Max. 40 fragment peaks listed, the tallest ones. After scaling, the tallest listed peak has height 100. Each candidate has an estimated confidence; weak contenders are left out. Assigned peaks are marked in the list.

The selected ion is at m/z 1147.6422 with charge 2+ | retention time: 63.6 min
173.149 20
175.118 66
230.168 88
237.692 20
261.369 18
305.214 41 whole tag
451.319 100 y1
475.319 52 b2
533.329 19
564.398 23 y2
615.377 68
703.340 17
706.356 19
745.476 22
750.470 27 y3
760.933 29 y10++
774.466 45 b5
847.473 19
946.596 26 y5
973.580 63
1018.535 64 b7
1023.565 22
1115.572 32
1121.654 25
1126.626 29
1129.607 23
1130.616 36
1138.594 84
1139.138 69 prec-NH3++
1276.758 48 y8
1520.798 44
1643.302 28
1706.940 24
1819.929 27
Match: [TMTpro]-GILADEDSSRPVWLK[TMTpro]
Assignment confidence: 99%
Molecular formula: C91[13C]14H170N22[15N]4O30
Explained intensity: 39%
Backbone bonds with an ion: 7 of 14
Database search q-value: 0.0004
Source protein: Fatty acid synthase (FASN, P49327)
Observed mass: 2293.270 Da
Stretches of unproven order: G1-I2, L3-D5, E6-D7, S8-R10, P11-V12

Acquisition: Species in the dataset: Homo sapiens and Bos taurus. Sample conditions: strain: Expi293; material: cell line tryptic peptides; treatment: Tris quench. Digestion: trypsin. Fragmentation: HCD; instrument: Orbitrap Ascend.